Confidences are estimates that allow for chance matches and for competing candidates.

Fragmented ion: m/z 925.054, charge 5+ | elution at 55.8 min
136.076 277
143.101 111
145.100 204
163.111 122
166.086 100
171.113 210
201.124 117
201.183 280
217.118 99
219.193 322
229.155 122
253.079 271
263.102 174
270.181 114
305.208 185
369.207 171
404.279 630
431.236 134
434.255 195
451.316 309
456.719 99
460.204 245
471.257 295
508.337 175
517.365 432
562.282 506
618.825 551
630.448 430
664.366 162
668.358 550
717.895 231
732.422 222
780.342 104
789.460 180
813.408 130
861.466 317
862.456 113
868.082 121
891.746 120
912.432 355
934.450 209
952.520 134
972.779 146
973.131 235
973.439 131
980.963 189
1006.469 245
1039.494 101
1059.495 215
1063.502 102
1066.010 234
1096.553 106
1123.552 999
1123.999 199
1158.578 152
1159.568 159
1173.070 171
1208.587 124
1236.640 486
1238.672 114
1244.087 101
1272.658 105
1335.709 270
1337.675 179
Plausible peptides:
1) (itraq8)-EQGLEFDLVVAVTDGAADAAVDGLHENTEFNHYGSHGK(itraq8) (high, 99%)
Modified residues: an iTRAQ 8-plex tag on the N-terminus and an iTRAQ 8-plex tag on K38; Formula: C188[13C]14H306N54[15N]2O68; Monoisotopic mass: 4620.2618 Da
Explained peaks: 136.076 is imm Y | 270.181 is int VVA | 434.255 is b(1)+ | 451.316 is y(1)+ | 508.337 is y(2)+ | 732.422 is b(4)+ | 789.460 is y(5)+ | 861.466 is b(5)+ | 868.082 is y(21)+++ | 891.746 is y(22)+++ | 912.432 is y(13)++ | 934.450 is y(24)+++ | 952.520 is y(6)+ | 972.779 is y(25)+++ | 980.963 is y(14)++ | 1006.469 is y(26)+++ | 1039.494 is y(27)+++ | 1066.010 is y(16)++ | 1123.552 is b(7)+ | 1173.070 is y(18)++ | 1208.587 is y(19)++ | 1236.640 is b(8)+ | 1244.087 is y(20)++ | 1335.709 is b(9)+

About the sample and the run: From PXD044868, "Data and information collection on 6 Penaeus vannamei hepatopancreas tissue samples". In terms of species, the sample is from Penaeus vannamei. Digestion: trypsin. Note that the instrument was Q Exactive HF.